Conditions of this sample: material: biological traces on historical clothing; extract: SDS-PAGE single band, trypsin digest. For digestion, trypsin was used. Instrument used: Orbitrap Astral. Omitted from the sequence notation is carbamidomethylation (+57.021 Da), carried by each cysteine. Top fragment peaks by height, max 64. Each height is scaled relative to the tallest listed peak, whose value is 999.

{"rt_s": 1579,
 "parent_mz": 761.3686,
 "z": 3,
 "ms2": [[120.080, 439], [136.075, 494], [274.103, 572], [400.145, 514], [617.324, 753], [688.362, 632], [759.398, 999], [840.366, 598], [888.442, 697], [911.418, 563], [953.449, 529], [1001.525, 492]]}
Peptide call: GHDVEETALNTNLEAAEEIAR
Posterior probability: 0.90
Other contenders: none
Chemical formula: C94H152N28O38
Calculated mass: 2281.0822 Da
Error: +0.8 ppm
Matched intensity: 49%
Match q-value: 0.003
Ions assigned: 617.32 [y5+]; 688.36 [y6+]; 759.40 [y7+]; 888.44 [y8+]; 1001.53 [y9+]